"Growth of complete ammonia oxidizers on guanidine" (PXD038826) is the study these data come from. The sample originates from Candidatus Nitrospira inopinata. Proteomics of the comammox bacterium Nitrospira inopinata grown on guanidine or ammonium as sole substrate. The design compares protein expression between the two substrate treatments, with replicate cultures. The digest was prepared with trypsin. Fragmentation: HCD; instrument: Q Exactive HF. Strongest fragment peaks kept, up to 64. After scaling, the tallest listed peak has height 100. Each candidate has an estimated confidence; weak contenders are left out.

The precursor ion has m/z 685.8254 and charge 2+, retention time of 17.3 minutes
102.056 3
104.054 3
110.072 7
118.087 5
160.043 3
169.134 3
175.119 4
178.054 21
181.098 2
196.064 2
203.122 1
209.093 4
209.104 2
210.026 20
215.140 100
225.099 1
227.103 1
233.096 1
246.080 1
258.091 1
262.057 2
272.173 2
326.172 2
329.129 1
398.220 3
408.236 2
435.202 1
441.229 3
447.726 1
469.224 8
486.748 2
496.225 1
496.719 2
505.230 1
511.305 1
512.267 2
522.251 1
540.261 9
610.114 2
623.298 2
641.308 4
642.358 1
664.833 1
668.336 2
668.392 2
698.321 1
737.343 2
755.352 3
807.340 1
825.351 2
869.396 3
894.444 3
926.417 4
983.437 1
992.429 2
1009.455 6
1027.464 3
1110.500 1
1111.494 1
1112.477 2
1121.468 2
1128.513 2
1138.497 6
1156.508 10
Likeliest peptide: MTVHATNNGTEPV (0.99)
Precursor mass error: +4.8 ppm | Share of listed intensity explained: 66% | From protein: Ammonia monooxygenase, subunit B (amoB, A0A0S4KWM9) | Residues: 300-312 | Observed mass: 1369.636 Da | Order not shown by the fragments: M1-T2, V3-H4
Annotation: imm. E (102.056), imm. M (104.054), imm. H (110.072), y1 (118.087), int EP-H2O (209.093), int HA (209.104), y2 (215.140), int EP (227.103), b2 (233.096), y3-H2O (326.172), b8++ (435.202), a4 (441.229), b4 (469.224), b10-H2O++ (505.230), a5 (512.267), b5-H2O (522.251), b5 (540.261), b6-H2O (623.298), b6 (641.308), b7-H2O (737.343), b7 (755.352), b8 (869.396), b9 (926.417), b10-H2O (1009.455), b10 (1027.464), a11 (1128.513), b11-H2O (1138.497), b11 (1156.508)